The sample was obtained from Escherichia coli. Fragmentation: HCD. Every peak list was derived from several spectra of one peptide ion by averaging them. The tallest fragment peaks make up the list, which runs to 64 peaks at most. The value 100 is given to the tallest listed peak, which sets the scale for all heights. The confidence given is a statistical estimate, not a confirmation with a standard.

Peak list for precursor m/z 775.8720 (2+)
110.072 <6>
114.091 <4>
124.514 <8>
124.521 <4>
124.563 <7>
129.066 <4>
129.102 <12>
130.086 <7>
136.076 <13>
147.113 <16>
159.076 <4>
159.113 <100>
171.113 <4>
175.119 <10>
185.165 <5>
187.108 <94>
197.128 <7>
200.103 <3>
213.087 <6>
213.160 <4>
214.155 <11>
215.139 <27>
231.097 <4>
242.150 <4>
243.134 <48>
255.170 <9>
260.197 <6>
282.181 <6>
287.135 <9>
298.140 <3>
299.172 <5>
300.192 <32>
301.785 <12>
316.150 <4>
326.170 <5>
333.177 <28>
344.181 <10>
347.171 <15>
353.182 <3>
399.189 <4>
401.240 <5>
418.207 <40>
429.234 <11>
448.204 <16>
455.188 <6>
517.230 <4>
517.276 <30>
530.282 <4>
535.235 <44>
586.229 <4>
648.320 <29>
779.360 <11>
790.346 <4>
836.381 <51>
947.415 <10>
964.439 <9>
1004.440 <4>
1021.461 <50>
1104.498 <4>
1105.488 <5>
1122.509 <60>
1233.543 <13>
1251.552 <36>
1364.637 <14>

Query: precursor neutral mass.
That works out to 1549.729 Da: (m/z − 1.00728) × 2.

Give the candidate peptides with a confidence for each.
SVIETGQGMLSDGEK
Confidence: very strong, 99%

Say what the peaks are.
159.113 a2
187.108 b2
1122.509 y11
836.381 y8
1021.461 y10
243.134 int(IE)
535.235 y5
1251.552 y12
300.192 b3
648.320 y6
333.177 y3
215.139 int(IE-CO)
448.204 y4
147.113 y1
1364.637 y13
1233.543 y12-H2O
129.102 y1-H2O
429.234 b4
779.360 y7
947.415 y9-NH3
344.181 int(IET)
964.439 y9
287.135 int(TGQ)
130.086 y1-NH3
213.087 int(ET-H2O)
282.181 b3-H2O
326.170 int(IET-H2O)
401.240 a4
185.165 int(VI-CO)
1105.488 y11-NH3
159.076 int(TG)
1104.498 y11-H2O
213.160 int(VI)
231.097 int(ET)
1004.440 y10-NH3
517.230 y5-H2O
316.150 y3-NH3
530.282 b5

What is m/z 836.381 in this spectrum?
Ion y8 is the peak at m/z 836.381: the last 8 residues (GMLSDGEK), charge 1+.

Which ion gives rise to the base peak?
The signal at m/z 159.113 is annotated a2: the first 2 residues (SV), charge 1+, minus CO.